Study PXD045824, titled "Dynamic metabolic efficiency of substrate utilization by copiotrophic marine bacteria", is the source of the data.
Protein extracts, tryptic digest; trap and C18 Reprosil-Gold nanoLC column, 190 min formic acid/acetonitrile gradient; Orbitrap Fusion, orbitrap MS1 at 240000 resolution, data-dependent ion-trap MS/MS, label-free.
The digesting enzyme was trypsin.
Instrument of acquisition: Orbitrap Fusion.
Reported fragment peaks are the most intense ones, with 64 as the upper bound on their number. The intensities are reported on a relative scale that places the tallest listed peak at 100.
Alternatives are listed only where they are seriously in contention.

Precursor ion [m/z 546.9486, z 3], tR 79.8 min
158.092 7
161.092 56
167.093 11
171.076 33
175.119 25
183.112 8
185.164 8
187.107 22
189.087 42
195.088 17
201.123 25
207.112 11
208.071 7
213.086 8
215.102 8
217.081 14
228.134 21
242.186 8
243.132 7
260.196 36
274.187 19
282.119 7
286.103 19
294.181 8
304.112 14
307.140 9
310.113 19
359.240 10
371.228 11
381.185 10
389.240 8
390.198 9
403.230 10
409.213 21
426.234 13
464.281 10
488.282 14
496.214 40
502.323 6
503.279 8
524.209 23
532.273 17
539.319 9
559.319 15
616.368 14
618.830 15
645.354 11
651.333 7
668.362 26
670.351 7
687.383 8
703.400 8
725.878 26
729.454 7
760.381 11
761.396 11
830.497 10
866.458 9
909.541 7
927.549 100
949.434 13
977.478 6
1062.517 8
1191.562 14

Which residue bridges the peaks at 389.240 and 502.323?
The difference is 113.083, which corresponds to leucine or isoleucine (L/I), residue mass 113.084.

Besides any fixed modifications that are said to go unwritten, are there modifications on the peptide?
Yes. The peptide carries the following: deamidation on N5.

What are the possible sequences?
STDVN(deam)GHPTLNIELK
Estimated confidence: strong

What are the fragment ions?
927.549 = y8; 161.092 = a2; 189.087 = b2; 260.196 = y2; 171.076 = b2-H2O; 668.362 = y12++; 725.878 = y13++; 187.107 = int. DV-CO; 228.134 = int. LN; 310.113 = int. N(deam)GH; 286.103 = b3-H2O; 195.088 = int. GH; 618.830 = y11++; 616.368 = y5; 304.112 = b3; 217.081 = int. TD; 426.234 = int. PTLN; 371.228 = y3-H2O; 167.093 = int. GH-CO; 830.497 = y7; 464.281 = y8++; 539.319 = int. PTLNI; 242.186 = y2-H2O; 215.102 = int. DV; 389.240 = y3; 729.454 = y6; 243.132 = int. IE; 909.541 = y8-H2O; 502.323 = y4

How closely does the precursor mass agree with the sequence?
The m/z calculates to 546.9493, so the error is -1.3 ppm.

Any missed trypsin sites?
No, none.